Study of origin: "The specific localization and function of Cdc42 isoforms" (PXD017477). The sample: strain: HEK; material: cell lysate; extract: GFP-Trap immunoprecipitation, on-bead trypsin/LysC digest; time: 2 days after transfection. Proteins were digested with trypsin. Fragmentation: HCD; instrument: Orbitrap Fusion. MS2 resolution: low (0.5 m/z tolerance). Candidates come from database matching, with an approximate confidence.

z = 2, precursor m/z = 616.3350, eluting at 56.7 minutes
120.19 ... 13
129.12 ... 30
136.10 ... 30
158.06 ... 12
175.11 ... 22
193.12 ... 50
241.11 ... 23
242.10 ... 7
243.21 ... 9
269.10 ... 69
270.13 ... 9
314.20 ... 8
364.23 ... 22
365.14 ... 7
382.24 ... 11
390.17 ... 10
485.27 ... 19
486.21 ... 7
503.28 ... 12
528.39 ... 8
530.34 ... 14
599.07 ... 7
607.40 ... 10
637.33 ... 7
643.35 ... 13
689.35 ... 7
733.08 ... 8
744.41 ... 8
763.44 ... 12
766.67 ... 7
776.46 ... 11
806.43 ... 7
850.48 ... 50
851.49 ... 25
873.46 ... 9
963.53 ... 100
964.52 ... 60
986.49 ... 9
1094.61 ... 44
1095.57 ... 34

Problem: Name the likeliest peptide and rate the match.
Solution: HMISFLLGASR [secure, 99%]

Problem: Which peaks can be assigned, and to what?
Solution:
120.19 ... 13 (F immonium)
129.12 ... 30 (n/a)
136.10 ... 30 (n/a)
158.06 ... 12 (y1-NH3)
175.11 ... 22 (y1)
193.12 ... 50 (n/a)
241.11 ... 23 (a2)
242.10 ... 7 (n/a)
243.21 ... 9 (y5-H2O 2+)
269.10 ... 69 (b2)
270.13 ... 9 (n/a)
314.20 ... 8 (n/a)
364.23 ... 22 (b3-H2O)
365.14 ... 7 (b3-H2O isotope)
382.24 ... 11 (b3 or y7 2+)
390.17 ... 10 (y4)
485.27 ... 19 (y5-H2O)
486.21 ... 7 (n/a)
503.28 ... 12 (y5)
528.39 ... 8 (n/a)
530.34 ... 14 (n/a)
599.07 ... 7 (n/a)
607.40 ... 10 (p-H2O 2+)
637.33 ... 7 (n/a)
643.35 ... 13 (n/a)
689.35 ... 7 (n/a)
733.08 ... 8 (n/a)
744.41 ... 8 (n/a)
763.44 ... 12 (y7)
766.67 ... 7 (n/a)
776.46 ... 11 (n/a)
806.43 ... 7 (n/a)
850.48 ... 50 (y8)
851.49 ... 25 (y8 isotope)
873.46 ... 9 (n/a)
963.53 ... 100 (y9)
964.52 ... 60 (y9 isotope)
986.49 ... 9 (n/a)
1094.61 ... 44 (y10)
1095.57 ... 34 (y10 isotope)

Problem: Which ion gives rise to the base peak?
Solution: It is y9 at m/z 963.53: the last 9 residues (ISFLLGASR), charge 1+.

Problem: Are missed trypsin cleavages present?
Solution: No site was missed.

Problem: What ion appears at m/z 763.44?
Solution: m/z 763.44 is y7: the last 7 residues (FLLGASR), charge 1+.

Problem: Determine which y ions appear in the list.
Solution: y1, y4, y5, y7, y8, y9 and y10.